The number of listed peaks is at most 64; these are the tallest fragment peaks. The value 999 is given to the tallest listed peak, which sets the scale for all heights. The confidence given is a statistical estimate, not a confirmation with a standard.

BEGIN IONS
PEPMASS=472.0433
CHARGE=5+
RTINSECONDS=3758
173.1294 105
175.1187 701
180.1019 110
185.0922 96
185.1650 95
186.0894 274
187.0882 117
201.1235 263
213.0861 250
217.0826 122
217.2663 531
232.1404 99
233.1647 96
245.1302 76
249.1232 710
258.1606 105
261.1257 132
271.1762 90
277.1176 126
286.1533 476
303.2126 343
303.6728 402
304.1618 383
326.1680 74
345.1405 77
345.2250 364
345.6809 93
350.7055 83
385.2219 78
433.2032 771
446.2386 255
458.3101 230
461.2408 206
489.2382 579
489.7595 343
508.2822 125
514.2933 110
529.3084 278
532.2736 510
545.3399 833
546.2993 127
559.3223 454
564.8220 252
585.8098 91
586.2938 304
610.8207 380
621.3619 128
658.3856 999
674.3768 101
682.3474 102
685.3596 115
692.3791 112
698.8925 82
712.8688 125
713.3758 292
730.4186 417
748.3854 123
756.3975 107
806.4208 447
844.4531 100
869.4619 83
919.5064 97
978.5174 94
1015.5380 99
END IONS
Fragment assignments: 175.1187 is y1 +R; 304.1618 is y2 +E; 433.2032 is y3 +E; 532.2736 is y4 +V; 978.5174 is b8; 489.7595 is b8 2+; 546.2993 is b9 2+ +L; 610.8207 is b10 2+ +E; 712.8688 is b12 2+ +FG; 748.3854 is b13 2+ +A; 286.1533 is y2-H2O; 345.1405 is int. GATD; 461.2408 is int. ALEF
Peptide candidates:
* HKDRQELALEFGATDIVEER, strong, 90%
Share of listed intensity explained: 27%
Bonds covered: 9 of 19
Species: Streptococcus mutans
Neutral mass: 2355.180 Da
Order taken from the database: H1-A8, F11-G12, T14-I16

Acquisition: Sample species: Streptococcus mutans serotype C. Conditions of this sample: material: cytoplasmic membrane; medium: Terleckyj defined medium; genotype: wild type. Proteins were cut into peptides with trypsin. The mass spectrometer used for acquisition was Q Exactive HF.